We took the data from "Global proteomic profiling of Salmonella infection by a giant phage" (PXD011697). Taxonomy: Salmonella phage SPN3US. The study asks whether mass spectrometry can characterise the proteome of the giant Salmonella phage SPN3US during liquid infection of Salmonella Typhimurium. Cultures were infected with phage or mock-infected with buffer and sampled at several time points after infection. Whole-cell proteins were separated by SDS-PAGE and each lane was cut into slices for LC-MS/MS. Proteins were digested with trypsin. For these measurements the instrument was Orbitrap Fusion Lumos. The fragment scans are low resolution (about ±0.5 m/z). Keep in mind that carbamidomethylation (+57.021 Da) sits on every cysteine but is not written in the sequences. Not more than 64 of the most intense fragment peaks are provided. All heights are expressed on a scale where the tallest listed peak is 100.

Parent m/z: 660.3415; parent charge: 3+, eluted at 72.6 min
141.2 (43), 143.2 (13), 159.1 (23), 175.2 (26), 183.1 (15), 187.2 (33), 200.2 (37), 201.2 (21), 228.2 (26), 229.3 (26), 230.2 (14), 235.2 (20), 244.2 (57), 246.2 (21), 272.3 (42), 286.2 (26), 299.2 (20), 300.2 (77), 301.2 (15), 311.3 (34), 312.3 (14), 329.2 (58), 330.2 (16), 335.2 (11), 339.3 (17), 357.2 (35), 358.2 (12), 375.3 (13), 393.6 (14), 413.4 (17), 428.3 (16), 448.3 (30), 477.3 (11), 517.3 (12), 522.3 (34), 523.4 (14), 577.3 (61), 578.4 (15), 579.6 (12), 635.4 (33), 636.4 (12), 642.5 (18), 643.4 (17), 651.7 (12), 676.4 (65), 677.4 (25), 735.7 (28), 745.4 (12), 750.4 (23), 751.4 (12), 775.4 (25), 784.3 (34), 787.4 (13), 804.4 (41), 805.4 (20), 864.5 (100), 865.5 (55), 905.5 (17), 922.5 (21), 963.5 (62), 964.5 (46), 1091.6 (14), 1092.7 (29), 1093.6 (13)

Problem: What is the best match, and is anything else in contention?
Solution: {"IWLPHELNATQVEICR": "99%"}

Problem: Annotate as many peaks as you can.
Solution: b2 = 300.2, y5 = 676.4, y4 = 577.3, a2 = 272.3, y6 = 804.4, y13^2 = 784.3, y3 = 448.3, y12^2 = 735.7, y1 = 175.2, y5 M+1 = 677.4, immonium W = 159.1, y6 M+1 = 805.4, y7 = 905.5, b3 = 413.4, y4 M+1 = 578.4, y6-NH3 = 787.4, y2 = 335.2

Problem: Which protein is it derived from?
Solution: DNA-directed RNA polymerase (SPN3US_0034, G5DEC7), residues 567 to 582.

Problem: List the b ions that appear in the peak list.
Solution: b2 and b3.